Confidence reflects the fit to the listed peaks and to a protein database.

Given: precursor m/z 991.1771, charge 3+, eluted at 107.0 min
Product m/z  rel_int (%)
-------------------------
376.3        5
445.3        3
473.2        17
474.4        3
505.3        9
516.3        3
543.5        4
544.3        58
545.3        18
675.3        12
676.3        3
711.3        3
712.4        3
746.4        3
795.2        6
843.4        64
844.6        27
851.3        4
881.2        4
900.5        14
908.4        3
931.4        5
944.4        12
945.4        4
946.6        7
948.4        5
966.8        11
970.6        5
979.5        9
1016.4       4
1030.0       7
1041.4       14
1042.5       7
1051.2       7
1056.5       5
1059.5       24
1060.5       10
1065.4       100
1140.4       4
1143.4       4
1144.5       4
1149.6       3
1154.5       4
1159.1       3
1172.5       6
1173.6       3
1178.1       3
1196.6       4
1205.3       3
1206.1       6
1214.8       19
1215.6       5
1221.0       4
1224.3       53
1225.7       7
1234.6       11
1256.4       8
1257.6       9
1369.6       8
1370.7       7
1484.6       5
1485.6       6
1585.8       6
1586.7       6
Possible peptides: {"(+229.16)-GWAPPGPSPS(+79.97)SGALDLLDTPAGLEK(+229.16)": "40%", "(+229.16)-GWAPPGPSPSS(+79.97)GALDLLDTPAGLEK(+229.16)": "40%", "(+229.16)-GWAPPGPS(+79.97)PSSGALDLLDTPAGLEK(+229.16)": "20%"}
The fragments leave the site open.
From protein: Zinc finger MYM-type protein 3 (ZMYM3, Q14202); Protein positions: 44-68; Protein's organism: Homo sapiens; Observed mass: 2970.509 Da
Fragment ions (top candidate):
b19++: 1065.4
y6: 843.4
b3: 544.3
y6 isotope: 844.6
y8: 1059.5
y22++: 1214.8
b3 isotope: 545.3
b2: 473.2
b16++: 900.5
y8-H2O: 1041.4
y7: 944.4
y4: 675.3
b23++: 1234.6
y8 isotope: 1060.5
b8: 979.5
y2: 505.3
b12-H2O: 1369.6
b12-H2O isotope: 1370.7
y9: 1172.5
y1: 376.3
y9-H2O: 1154.5
y7 isotope: 945.4
b16-H3PO4++: 851.3
a3: 516.3
a2: 445.3
y4 isotope: 676.3
y9 isotope: 1173.6
y5: 746.4

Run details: The sample originates from Homo sapiens. The sample: strain: HEK293T; material: cells; extract: phosphopeptide enrichment (Fe-NTA); fraction: 6. Proteins were digested with trypsin. Acquired on Orbitrap Fusion Lumos with CID. The fragment scans are low resolution (about ±0.5 m/z).